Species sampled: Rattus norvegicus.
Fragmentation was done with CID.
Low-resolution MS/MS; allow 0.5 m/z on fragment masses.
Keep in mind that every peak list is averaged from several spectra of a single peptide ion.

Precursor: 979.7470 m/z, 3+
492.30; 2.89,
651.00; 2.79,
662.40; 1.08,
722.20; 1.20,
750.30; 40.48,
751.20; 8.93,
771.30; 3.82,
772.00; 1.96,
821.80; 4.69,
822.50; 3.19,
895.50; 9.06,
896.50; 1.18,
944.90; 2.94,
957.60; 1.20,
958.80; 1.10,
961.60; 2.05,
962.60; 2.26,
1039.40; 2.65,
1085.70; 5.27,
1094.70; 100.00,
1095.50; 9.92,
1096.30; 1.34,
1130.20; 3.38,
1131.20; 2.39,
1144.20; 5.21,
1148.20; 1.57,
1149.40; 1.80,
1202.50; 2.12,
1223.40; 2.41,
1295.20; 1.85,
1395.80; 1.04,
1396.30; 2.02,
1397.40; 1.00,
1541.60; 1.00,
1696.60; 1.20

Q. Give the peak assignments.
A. y4 492.30 | b5 651.00 | b6 750.30 | b6 13C 751.20 | y13²⁺ 771.30 | y14²⁺ 821.80 | y15²⁺ 895.50 | y16²⁺ 944.90 | y9 1039.40 | y19-H2O²⁺ 1085.70 | y19²⁺ 1094.70 | y20²⁺ 1144.20 | y10 1202.50 | b21²⁺ 1223.40 | y13 1541.60

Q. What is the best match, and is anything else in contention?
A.
- C[Pyro-carbamidomethyl]DYDNVPTTVFTPLEYGC[Carbamidomethyl]C[Carbamidomethyl]GLSEEK | 99%

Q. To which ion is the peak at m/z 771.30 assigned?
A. The annotation at m/z 771.30 is y13²⁺, which stands for the last 13 residues (PLEYGCCGLSEEK), charge 2+.

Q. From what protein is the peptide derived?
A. Thioredoxin reductase 1, cytoplasmic (Txnrd1, O89049), residues 365 to 389.